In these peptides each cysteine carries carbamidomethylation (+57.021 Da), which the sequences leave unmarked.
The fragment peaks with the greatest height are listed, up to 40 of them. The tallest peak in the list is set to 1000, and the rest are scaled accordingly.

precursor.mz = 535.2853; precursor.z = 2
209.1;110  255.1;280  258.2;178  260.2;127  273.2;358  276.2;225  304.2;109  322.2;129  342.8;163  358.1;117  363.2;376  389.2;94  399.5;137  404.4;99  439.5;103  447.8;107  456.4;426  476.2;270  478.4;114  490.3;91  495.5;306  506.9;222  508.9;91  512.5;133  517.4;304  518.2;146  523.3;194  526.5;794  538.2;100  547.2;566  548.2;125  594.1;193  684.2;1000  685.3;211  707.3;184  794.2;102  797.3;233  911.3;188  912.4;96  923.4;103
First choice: GTNLHALSEK (confidence 0.99)
Mods: none; Calculated monoisotopic mass: 1068.5564 Da; Mass error: -0.3 ppm; Explained intensity: 74%; Backbone bonds with an ion: 9 of 9; Protein match: Putative oligopeptide transport ATP-binding protein YkfD (ykfD, C0SP98); Observed mass: 1068.556 Da
Identified fragments:
209.1;110(unassigned)  255.1;280(b3-H2O)  258.2;178(unassigned)  260.2;127(unassigned)  273.2;358(b3)  276.2;225(y2)  304.2;109(unassigned)  322.2;129(unassigned)  342.8;163(y6(2+))  358.1;117(a4)  363.2;376(y3)  389.2;94(unassigned)  399.5;137(y7(2+))  404.4;99(unassigned)  439.5;103(unassigned)  447.8;107(unassigned)  456.4;426(y8(2+))  476.2;270(y4)  478.4;114(unassigned)  490.3;91(unassigned)  495.5;306(unassigned)  506.9;222(y9(2+))  508.9;91(unassigned)  512.5;133(unassigned)  517.4;304(unassigned)  518.2;146(unassigned)  523.3;194(b5)  526.5;794(p-H2O(2+))  538.2;100(unassigned)  547.2;566(y5)  548.2;125(y5+i)  594.1;193(b6)  684.2;1000(y6)  685.3;211(y6+i)  707.3;184(b7)  794.2;102(b8)  797.3;233(y7)  911.3;188(y8)  912.4;96(y8+i)  923.4;103(b9)

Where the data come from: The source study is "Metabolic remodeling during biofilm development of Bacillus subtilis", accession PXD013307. The sample was taken from Bacillus subtilis subsp. subtilis NCIB 3610 = ATCC 6051 = DSM 10. Recorded for this sample: strain: NCIB 3610; material: pellicle biofilm cells; time: 32 h. The protease used was trypsin. Peptide fragmentation: HCD. Fragment masses are of low resolution, good to about 0.5 m/z.